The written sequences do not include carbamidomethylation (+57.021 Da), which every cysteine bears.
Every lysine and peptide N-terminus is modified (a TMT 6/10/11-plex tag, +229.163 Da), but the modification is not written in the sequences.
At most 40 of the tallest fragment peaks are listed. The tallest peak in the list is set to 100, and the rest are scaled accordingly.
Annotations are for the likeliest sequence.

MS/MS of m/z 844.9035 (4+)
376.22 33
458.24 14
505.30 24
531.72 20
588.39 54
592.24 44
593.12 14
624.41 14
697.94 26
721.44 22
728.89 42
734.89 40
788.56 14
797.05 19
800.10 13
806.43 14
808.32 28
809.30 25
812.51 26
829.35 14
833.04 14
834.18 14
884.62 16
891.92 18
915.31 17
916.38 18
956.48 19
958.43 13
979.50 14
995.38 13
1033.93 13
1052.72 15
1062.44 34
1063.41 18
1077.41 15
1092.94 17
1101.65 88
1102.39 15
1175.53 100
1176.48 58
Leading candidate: unknown
Neutral mass: 3375.585 Da

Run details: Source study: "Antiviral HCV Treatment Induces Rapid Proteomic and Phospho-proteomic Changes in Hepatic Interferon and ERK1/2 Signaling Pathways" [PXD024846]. The sample comes from Homo sapiens. Sample conditions: material: liver biopsy; clinical group: chronic hepatitis C virus infection; treatment: before and after direct-acting antiviral therapy mixed in TMT plex. Acquisition was done on Orbitrap Fusion. MS2 resolution: low (0.5 m/z tolerance).